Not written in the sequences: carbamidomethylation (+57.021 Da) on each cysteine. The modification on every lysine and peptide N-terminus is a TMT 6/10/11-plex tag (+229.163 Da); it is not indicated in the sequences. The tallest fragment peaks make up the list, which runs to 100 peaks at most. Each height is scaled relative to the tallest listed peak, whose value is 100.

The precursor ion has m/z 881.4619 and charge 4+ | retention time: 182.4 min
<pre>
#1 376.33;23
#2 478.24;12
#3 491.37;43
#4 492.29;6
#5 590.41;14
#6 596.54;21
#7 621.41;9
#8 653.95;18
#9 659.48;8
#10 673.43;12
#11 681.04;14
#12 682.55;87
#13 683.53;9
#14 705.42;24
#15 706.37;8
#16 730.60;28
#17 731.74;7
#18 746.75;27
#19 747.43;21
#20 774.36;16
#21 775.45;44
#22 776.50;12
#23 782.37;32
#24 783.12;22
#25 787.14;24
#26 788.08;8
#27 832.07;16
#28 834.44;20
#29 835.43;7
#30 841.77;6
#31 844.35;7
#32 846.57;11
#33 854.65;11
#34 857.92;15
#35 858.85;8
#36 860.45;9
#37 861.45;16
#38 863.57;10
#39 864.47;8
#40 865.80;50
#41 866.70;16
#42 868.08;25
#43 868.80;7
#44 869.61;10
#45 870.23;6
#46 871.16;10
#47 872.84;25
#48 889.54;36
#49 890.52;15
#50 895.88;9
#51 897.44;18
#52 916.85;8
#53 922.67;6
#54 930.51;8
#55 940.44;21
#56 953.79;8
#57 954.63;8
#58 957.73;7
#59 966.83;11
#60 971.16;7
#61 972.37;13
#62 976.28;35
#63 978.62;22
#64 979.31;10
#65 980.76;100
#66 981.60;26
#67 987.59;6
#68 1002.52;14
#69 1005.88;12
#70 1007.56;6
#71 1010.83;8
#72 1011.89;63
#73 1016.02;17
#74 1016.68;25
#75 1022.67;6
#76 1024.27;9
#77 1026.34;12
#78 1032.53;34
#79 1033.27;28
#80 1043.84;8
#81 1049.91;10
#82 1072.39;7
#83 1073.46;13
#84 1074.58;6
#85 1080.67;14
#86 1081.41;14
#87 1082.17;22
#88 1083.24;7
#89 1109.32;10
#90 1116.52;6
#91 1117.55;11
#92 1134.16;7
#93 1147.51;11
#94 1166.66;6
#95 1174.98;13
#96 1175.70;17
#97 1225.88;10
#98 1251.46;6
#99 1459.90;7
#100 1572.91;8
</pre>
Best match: TFPTVNPSTGEVICQVAEGN(deam)KEDVDK
Reliability: 98%
Calculated mass: 3521.8168 Da
Bond coverage: 17 of 25
Measured neutral mass: 3521.818 Da
Order not shown by the fragments: T1-F2, P3-V5, P7-S8, T9-E11, C14-Q15, A17-E18
Peak assignments: {"376.33": "y1", "478.24": "b2", "491.37": "y2", "492.29": "y2 isotope", "590.41": "y3", "596.54": "y6^2", "653.95": "y7^2", "682.55": "y8^2", "705.42": "y4", "706.37": "y4 isotope", "775.45": "b5", "776.50": "b5 isotope", "782.37": "y10^2", "787.14": "b13^2", "832.07": "y11^2", "834.44": "y5", "835.43": "y5 isotope", "889.54": "b6", "890.52": "b6 isotope", "916.85": "y21^3", "976.28": "y13^2", "980.76": "b16^2", "1016.02": "b17^2 or y24^3", "1032.53": "y14^2", "1080.67": "b18^2", "1082.17": "y15^2", "1109.32": "b19^2", "1225.88": "y18^2", "1459.90": "b12", "1572.91": "b13"}

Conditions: Sample source (organism): Rattus norvegicus. Conditions of this sample: strain: Han Wistar (RjHan:WI); time: 12 weeks on diet; diet: CDAA and CSAA animals mixed in one TMT plex. The digestion used trypsin. Instrument and fragmentation method: Orbitrap Fusion Lumos, CID. Low-resolution MS/MS; allow 0.5 m/z on fragment masses.